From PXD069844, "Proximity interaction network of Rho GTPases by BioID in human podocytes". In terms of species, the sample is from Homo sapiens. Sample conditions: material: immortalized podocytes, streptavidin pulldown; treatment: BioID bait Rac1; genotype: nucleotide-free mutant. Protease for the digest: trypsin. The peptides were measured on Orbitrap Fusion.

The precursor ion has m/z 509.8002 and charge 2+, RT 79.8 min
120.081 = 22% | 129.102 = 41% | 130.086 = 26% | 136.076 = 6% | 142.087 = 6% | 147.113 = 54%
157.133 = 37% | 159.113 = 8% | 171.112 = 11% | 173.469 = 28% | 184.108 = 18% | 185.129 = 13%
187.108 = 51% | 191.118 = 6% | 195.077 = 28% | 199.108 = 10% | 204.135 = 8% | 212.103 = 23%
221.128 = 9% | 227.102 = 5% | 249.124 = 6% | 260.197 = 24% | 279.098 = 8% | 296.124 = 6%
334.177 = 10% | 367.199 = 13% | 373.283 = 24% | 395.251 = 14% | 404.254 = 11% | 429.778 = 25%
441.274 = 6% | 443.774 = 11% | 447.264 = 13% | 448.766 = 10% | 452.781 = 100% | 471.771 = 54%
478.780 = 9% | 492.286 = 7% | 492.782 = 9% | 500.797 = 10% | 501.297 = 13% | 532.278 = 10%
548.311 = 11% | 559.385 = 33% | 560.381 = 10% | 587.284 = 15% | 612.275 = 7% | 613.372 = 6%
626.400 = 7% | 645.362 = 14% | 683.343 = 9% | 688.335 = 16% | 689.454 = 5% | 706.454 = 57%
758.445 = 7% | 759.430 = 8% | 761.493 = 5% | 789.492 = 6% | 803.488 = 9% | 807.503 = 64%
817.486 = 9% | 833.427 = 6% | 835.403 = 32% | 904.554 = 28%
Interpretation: NPTFK[+58.0055]LLK
Assignment confidence: 0.75
Neutral mass: 1017.586 Da
Peaks accounted for: 120.08 -> immonium F; 129.10 -> y1-H2O; 130.09 -> y1-NH3; 147.11 -> y1; 171.11 -> PT-CO internal; 184.11 -> a2; 195.08 -> b2-NH3; 199.11 -> PT internal; 212.10 -> b2; 221.13 -> TF-CO internal; 249.12 -> TF internal; 260.20 -> y2; 296.12 -> b3-NH3; 334.18 -> FK[+58.0055] internal; 373.28 -> y3; 395.25 -> y6-H2O^2; 404.25 -> y6^2; 443.77 -> y7-H2O^2; 447.26 -> FK[+58.0055]L internal; 452.78 -> y7^2; 500.80 -> p-H2O^2; 501.30 -> p-H2O^2 iso1; 532.28 -> PTFK[+58.0055] internal; 548.31 -> TFK[+58.0055]L internal; 559.39 -> y4; 645.36 -> PTFK[+58.0055]L internal; 706.45 -> y5; 758.45 -> PTFK[+58.0055]LL internal; 789.49 -> y6-H2O; 807.50 -> y6; 904.55 -> y7